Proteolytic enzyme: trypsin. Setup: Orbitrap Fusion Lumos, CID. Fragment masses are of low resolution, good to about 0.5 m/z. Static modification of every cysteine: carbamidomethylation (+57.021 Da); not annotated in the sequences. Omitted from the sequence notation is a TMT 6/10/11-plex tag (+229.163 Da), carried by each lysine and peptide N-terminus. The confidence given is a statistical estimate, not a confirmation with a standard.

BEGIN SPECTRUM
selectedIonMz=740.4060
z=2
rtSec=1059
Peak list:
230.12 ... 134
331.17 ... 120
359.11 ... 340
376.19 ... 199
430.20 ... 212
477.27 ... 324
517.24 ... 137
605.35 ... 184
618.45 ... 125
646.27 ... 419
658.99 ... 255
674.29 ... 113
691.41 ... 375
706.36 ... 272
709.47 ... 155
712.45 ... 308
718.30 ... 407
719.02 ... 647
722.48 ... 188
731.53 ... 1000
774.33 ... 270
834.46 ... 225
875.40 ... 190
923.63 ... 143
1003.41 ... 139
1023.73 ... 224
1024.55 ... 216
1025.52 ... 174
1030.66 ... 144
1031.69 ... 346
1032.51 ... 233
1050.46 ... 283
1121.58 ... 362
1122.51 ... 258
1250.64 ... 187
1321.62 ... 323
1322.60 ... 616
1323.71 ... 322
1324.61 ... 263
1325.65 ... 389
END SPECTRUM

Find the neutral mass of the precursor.
1478.797 Da, i.e. (m/z − 1.00728) × 2.

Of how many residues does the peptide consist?
Peptide length = 9 residues.

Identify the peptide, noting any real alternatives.
EASEQTQTK (0.99)

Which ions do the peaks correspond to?
731.53 precursor-H2O++ | 646.27 b4 | 1121.58 y8 | 359.11 b1 | 477.27 y2 | 1050.46 y7 | 706.36 y4 | 774.33 b5 | 1122.51 y8 isotope | 834.46 y5 | 430.20 b2 | 376.19 y1 | 875.40 b6 | 605.35 y3 | 1003.41 b7 | 517.24 b3 | 331.17 a1

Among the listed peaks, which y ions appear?
y1, y2, y3, y4, y5, y7 and y8.